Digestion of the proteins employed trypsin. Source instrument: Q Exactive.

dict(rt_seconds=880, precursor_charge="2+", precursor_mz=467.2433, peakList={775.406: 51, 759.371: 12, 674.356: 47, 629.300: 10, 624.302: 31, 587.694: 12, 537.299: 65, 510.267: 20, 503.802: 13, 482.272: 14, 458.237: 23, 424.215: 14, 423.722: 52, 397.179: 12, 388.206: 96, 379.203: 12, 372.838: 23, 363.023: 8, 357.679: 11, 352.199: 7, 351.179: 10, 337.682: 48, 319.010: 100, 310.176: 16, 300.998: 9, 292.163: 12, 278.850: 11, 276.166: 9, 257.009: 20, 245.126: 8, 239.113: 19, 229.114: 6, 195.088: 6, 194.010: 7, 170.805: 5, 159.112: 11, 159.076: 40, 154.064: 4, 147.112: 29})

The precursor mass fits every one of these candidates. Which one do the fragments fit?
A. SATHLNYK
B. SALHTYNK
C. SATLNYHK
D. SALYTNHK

Option: A; peptide: SATHLNYK. Tally of matched b and y ions: 13 for A, 7 for B, 7 for C and 5 for D.

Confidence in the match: 99%
Peak annotations: 147.112 (y(1)) | 159.076 (b(2)) | 239.113 (internal-TH) | 292.163 (y(2)-18) | 310.176 (y(2)) | 337.682 (y(5)^2) | 352.199 (internal-THL) | 379.203 (y(6)-18^2) | 388.206 (y(6)^2) | 397.179 (b(4)) | 423.722 (y(7)^2) | 424.215 (y(3)) | 458.237 (precursor-18^2) | 482.272 (a(5)) | 510.267 (b(5)) | 537.299 (y(4)) | 624.302 (b(6)) | 674.356 (y(5)) | 775.406 (y(6))